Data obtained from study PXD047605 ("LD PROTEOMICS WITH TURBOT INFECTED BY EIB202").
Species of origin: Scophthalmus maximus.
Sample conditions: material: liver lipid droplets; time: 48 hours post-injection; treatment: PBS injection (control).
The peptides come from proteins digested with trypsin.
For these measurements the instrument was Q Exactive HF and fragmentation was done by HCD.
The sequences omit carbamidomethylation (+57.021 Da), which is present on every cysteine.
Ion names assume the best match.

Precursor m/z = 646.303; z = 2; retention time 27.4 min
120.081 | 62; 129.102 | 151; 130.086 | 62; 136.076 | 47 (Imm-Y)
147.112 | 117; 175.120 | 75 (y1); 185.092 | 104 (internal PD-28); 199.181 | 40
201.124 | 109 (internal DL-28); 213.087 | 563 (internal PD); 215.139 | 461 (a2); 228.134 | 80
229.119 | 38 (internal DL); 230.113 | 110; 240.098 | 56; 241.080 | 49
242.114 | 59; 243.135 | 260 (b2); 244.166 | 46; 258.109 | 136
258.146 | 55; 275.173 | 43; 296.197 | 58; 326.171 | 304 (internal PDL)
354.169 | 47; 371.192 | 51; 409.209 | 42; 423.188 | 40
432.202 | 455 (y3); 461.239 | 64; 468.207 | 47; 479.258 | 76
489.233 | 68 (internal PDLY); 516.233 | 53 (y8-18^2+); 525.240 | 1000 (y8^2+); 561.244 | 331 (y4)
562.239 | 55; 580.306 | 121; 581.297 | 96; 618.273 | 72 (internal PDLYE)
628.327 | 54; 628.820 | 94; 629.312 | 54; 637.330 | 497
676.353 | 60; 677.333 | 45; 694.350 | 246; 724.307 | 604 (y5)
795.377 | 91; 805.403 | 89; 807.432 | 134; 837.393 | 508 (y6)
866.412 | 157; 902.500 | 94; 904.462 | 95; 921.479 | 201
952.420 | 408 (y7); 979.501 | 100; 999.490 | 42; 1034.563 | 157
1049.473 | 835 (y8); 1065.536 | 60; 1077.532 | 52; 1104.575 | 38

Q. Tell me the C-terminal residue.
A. Arginine, symbol R.

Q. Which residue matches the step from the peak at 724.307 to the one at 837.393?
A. Difference 113.086, in line with leucine or isoleucine (L/I) (residue mass 113.084).

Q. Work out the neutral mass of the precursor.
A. Applying (m/z − 1.00728) × 2 yields 1290.591 Da.

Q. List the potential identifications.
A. LEPDLYEPCR
Confidence: very strong, 99%
Not ruled out: nothing close
Further peaks fit a co-eluting peptide: QELNLNTGFQK, 2+, precursor 646.34. Ions: 147.112: y1 | 258.109: b2 | 275.173: y2 | 371.192: b3 | 479.258: y4 | 580.306: y5 | 694.350: y6 | 807.432: y7 | 921.479: y8 | 1034.563: y9